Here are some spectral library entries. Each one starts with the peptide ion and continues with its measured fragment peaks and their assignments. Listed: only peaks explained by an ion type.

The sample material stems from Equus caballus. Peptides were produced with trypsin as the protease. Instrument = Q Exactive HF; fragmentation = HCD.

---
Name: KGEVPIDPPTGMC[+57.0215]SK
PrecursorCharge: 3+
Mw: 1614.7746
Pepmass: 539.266
peak_mz: [326.172, 386.238, 390.675, 394.173, 414.236, 430.194, 439.199, 483.292, 511.288, 582.237, 624.370, 683.289, 739.399, 762.326, 780.338, 859.378, 877.392]
ab: [3014, 1818, 3457, 1287, 6843, 2780, 10000, 604, 1538, 2262, 1753, 3040, 8933, 1297, 7773, 1156, 3300]
annotation: ["internal-EVP", "a4", "y7(2+)", "y3", "b4", "y8-H2O(2+)", "y8(2+)", "a5", "b5", "y5", "b6", "y6", "b7", "y7-H2O", "y7", "y8-H2O", "y8"]
Estimated probability: 99%